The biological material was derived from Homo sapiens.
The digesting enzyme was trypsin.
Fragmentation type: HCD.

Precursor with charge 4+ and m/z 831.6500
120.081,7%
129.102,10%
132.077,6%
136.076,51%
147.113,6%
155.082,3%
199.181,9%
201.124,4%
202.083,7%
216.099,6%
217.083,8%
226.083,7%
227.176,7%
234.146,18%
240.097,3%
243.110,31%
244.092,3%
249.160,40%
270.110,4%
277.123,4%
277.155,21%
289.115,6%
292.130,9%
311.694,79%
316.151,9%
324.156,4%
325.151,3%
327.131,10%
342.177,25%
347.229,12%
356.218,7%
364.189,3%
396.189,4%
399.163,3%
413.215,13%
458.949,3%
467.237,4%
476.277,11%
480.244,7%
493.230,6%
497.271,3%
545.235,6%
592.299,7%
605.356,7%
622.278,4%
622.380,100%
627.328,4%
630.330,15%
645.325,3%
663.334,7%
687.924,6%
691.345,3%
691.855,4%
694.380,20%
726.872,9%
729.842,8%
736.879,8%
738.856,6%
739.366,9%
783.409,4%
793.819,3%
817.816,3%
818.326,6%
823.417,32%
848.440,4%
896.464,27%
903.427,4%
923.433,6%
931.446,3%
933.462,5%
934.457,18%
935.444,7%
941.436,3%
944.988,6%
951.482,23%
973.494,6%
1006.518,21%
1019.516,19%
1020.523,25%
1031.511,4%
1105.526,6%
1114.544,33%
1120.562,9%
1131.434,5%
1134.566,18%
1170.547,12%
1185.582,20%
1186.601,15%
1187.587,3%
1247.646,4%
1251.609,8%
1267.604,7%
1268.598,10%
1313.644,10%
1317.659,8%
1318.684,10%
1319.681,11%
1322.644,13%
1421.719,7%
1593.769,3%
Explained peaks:
120.08: imm. F
129.10: y1-H2O
136.08: imm. Y
147.11: y1
216.10: int(ASG)
234.15: y2
249.16: a2
277.16: b2
316.15: int(SEV)
347.23: y3
364.19: b3
467.24: y8-H2O²⁺
476.28: y4
493.23: b4
592.30: b5
645.33: b6-H2O
663.33: b6
694.38: y6
738.86: b14-H2O²⁺
823.42: y7
933.46: y8-H2O
934.46: y8-NH3
951.48: y8
1105.53: b21²⁺
1114.54: y9
1185.58: y10
1313.64: y11
1593.77: b15
Leading candidate: YLSEVASGDNKQTTVSN[Deamidated]SQQAYQEAFEISK - very low / YLSEVASGDNKQTTVSNSQQAYQEAFEISK as its M+1 isotope - very low / YLSEVASGDNKQTTVSNSQ[Deamidated]QAYQEAFEISK - very low / YLSEVASGDN[Deamidated]KQTTVSNSQQAYQEAFEISK - very low
Protein's organism: Homo sapiens
Neutral mass: 3322.571 Da